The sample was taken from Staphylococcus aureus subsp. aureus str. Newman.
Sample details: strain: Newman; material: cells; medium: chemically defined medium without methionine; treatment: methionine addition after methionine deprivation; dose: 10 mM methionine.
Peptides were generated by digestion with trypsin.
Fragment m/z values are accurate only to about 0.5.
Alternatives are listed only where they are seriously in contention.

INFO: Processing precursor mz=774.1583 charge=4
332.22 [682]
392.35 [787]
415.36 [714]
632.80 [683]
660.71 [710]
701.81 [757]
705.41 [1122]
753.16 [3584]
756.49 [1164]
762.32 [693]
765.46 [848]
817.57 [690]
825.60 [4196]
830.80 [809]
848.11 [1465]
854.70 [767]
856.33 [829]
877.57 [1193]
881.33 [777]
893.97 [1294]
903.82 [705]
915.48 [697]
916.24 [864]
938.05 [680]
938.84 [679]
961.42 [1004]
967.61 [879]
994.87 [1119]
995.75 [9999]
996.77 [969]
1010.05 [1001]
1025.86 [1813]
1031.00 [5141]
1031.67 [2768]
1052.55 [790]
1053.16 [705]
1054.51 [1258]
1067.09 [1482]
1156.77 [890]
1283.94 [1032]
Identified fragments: y3 +YPK[Label:13C(6)15N(2)] = 415.36, y7 = 877.57, y16²⁺ = 915.48, b10²⁺ = 632.80, b17²⁺ = 995.75, b18²⁺ +I = 1052.55, b22²⁺ = 1283.94
Top candidate: VR[Label:13C(6)15N(4)]ELLEEEQQGPVTEQDIISYVLYPK[Label:13C(6)15N(2)] (prob. 60%)